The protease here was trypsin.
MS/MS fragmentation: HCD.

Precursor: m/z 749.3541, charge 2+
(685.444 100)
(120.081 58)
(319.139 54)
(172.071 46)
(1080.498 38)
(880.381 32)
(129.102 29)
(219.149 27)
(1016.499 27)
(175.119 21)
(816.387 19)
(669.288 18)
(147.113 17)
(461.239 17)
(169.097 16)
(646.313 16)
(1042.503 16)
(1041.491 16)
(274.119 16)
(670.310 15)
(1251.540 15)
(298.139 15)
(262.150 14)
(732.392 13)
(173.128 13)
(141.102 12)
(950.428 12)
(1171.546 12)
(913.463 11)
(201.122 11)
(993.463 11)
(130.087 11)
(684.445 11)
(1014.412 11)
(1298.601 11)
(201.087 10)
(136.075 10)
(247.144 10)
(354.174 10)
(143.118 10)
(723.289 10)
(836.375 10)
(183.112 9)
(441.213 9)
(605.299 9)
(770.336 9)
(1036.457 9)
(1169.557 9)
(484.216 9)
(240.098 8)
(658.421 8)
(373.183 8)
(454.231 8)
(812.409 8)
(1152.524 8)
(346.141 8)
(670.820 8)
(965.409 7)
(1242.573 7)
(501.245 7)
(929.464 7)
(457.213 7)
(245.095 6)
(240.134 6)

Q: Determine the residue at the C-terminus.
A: K = lysine.

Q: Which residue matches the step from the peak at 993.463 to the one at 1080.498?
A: Observed difference: 87.035. Matching residue: serine (S). Residue mass: 87.032.

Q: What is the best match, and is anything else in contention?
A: GNFVSISM[+15.9949]GQGQEK
Assignment confidence: firm, 99%
Could also be: none in contention

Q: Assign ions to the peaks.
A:
m/z 147.113: y1
m/z 461.239: y4
m/z 646.313: y6
m/z 880.381: y8
m/z 993.463: y9
m/z 1080.498: y10
m/z 172.071: b2
m/z 319.139: b3
m/z 129.102: y1-H2O
m/z 130.087: y1-NH3
m/z 816.387: y8-CH4SO
m/z 929.464: y9-CH4SO
m/z 1016.499: y10-CH4SO
m/z 120.081: F immonium

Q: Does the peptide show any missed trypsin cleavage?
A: Missed cleavages: none.

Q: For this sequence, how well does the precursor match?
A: From the calculated m/z, 749.3537, an error of +0.5 ppm follows.